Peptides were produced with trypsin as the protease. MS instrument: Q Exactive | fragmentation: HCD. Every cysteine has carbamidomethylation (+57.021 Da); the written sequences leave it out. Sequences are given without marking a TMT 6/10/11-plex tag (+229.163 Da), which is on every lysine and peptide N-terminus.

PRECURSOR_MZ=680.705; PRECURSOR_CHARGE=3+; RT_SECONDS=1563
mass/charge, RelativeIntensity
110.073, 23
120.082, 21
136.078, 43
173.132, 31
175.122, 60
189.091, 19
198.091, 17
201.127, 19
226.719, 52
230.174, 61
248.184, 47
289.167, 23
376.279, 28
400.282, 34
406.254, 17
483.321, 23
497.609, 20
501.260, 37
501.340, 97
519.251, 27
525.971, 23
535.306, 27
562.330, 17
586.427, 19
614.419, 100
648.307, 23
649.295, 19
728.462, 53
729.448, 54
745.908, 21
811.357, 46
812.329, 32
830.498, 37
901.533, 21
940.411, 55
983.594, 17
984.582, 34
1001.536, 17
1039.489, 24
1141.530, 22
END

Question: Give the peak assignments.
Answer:
175.122 → y(1)
289.167 → y(2)
519.251 → y(4)
648.307 → y(5)
811.357 → y(6)
940.411 → y(7)
1039.489 → y(8)
400.282 → b(2)
501.340 → b(3)
614.419 → b(4)
728.462 → b(5)
483.321 → b(3)-H2O
983.594 → b(8)-H2O
984.582 → b(8)-NH3
586.427 → a(4)
173.132 → TV-CO internal
201.127 → TV internal
136.078 → immonium Y
230.174 → tag ion

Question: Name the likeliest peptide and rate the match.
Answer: GITINTATVEYETENR
Posterior probability: 90%

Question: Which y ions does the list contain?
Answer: y1, y2, y4, y5, y6, y7 and y8.

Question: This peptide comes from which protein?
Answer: Elongation factor Tu, chloroplastic (TUFA, P17745), residues 127 to 142; it is shared, with other genes numbering 1.